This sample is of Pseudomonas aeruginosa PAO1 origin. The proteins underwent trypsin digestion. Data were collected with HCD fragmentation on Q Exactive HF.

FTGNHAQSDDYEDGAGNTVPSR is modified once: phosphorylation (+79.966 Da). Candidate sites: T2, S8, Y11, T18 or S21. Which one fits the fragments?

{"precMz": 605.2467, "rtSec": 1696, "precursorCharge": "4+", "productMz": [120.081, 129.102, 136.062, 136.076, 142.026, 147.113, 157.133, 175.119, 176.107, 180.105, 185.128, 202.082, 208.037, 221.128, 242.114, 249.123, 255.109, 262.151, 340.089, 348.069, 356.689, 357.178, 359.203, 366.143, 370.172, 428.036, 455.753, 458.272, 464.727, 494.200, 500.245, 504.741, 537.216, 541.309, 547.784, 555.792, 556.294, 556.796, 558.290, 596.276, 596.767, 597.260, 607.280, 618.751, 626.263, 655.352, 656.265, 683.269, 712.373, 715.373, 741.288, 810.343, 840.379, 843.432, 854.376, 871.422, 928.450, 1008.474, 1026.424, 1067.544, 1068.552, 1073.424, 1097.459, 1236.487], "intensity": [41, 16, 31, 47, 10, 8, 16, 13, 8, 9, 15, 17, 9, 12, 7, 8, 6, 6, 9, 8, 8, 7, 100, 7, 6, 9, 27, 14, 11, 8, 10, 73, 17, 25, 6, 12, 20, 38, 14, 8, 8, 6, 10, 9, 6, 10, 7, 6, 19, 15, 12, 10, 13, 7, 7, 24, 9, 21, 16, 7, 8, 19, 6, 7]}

Position of the modification: T18. Written out: FTGNHAQSDDYEDGAGNT[+79.9663]VPSR. Ion evidence (y3(2+) at 180.105, y3 at 359.203 and y4 at 458.272) fits T18, not S21. Ion evidence (b11(2+) at 618.751, y7 at 810.343 and b11 at 1236.487) fits T18, not Y11. What is seen for b10(2+) at 537.216, b11(2+) at 618.751 and y7 at 810.343 fits T18 and does not fit S8.

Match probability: 0.99
Fragment ions: 120.081: imm. F, 136.076: imm. Y, 175.119: y1, 180.105: y3(2+), 221.128: a2, 249.123: b2, 262.151: y2, 356.689: y7-98(2+), 359.203: y3, 458.272: y4, 537.216: b10(2+), 541.309: y5-98, 618.751: b11(2+), 655.352: y6-98, 683.269: b12(2+), 712.373: y7-98, 810.343: y7, 1073.424: b10, 1236.487: b11